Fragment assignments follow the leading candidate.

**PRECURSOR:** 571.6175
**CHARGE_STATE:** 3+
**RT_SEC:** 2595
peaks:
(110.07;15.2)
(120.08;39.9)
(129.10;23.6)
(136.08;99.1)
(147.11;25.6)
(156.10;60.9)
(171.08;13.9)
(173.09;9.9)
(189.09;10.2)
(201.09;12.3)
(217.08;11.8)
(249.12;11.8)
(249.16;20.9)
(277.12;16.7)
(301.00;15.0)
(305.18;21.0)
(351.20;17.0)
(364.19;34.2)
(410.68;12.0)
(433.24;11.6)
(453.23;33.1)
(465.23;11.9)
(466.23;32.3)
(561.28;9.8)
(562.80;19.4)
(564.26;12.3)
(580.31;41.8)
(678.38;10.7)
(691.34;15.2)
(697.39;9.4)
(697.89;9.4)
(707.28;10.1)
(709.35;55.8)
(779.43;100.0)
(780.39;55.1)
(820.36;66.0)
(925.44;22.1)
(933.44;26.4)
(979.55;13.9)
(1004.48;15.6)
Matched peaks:
- 147.11: y1
- 305.18: y3
- 433.24: y4
- 580.31: y5
- 709.35: y6
- 780.39: y7
- 561.28: b4
- 820.36: b7
- 410.68: b7++
- 933.44: b8
- 1004.48: b9
- 129.10: y1-H2O
- 691.34: y6-H2O
- 249.16: a2
- 173.09: int. AE-CO
- 201.09: int. AE
- 249.12: int. EF-CO
- 277.12: int. EF
- 110.07: Imm-H
- 120.08: Imm-F
- 136.08: Imm-Y
Assignment: LYFHGSDIAEFQSAK, 0.90
Modified residues: none
Precursor mass error: +5.9 ppm
Explained intensity: 57%
Backbone bonds with an ion: 8 of 14
Specificity: one end was not made by the enzyme
Order not fixed by the main ion series: L1-H4, G5-D7, S13-A14

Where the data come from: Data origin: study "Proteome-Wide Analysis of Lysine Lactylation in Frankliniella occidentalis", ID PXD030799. Source organism: Frankliniella sp. BIOUG14947-G11. Sample conditions: material: whole insect; extract: anti-lactyllysine immunoaffinity enrichment. Proteins were cut into peptides with trypsin. Instrument: Q Exactive HF; fragmentation: HCD.